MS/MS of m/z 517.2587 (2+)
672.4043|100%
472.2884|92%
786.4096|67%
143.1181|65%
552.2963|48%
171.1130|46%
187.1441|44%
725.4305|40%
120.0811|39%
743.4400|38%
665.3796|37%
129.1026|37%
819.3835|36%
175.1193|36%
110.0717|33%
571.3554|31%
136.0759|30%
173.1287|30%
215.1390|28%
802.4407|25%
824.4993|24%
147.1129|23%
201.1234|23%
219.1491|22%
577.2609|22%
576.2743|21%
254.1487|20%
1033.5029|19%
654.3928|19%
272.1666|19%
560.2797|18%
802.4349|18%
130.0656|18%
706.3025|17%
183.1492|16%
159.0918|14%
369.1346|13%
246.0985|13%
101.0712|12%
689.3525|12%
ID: GC[Propionamide]HIFVMR (confidence 70%)
Neutral mass: 1032.503 Da
Identified fragments: 552.2963 is y4 | 120.0811 is imm. F | 665.3796 is y5 | 175.1193 is y1 | 110.0717 is imm. H | 802.4407 is y6 | 1033.5029 is prec | 369.1346 is b3

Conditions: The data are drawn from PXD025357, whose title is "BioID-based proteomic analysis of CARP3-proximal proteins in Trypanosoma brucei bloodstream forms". Sampled organism(s): Trypanosoma brucei. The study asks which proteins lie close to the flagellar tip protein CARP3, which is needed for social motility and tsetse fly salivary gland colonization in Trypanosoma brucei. Sample conditions: material: cells; time: bloodstream form. Proteins were subjected to digestion with trypsin. Data acquired on Q Exactive. Multiply charged fragments may be listed at their singly charged m/z, since the data were charge-deconvoluted.